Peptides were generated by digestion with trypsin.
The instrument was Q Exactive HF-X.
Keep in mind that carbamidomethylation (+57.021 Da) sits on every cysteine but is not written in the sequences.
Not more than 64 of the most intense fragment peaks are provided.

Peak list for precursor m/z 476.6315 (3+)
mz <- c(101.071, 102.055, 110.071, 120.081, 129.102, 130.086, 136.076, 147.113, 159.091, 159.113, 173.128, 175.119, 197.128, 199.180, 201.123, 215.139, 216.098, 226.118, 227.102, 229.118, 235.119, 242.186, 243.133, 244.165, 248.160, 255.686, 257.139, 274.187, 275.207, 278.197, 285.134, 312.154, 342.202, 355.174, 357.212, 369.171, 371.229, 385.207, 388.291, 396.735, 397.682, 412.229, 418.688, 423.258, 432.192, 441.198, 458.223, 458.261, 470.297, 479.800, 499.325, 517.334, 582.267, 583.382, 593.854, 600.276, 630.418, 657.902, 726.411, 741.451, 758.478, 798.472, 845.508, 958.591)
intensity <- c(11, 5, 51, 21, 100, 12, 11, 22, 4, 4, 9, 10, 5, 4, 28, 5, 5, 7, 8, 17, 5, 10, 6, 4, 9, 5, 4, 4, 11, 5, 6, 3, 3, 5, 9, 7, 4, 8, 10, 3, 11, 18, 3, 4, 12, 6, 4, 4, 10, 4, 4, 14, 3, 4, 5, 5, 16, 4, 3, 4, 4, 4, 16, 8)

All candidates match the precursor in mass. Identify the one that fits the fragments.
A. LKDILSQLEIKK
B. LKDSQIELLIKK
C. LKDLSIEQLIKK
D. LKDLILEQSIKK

LKDILSQLEIKK, choice A.

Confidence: almost certain, 99%
Peak labels: 101.07 immonium Q | 102.06 immonium E | 129.10 y1-H2O | 130.09 y1-NH3 | 147.11 y1 | 242.19 b2 | 275.21 y2 | 342.20 internal DIL | 357.21 b3 | 371.23 y6-NH3²⁺ | 388.29 y3 | 423.26 y7²⁺ | 458.22 internal SQLE | 470.30 b4 | 479.80 y8²⁺ | 499.33 y4-H2O | 517.33 y4 | 583.38 b5 | 593.85 y10²⁺ | 630.42 y5 | 657.90 y11²⁺ | 741.45 y6-NH3 | 758.48 y6 | 798.47 b7 | 845.51 y7 | 958.59 y8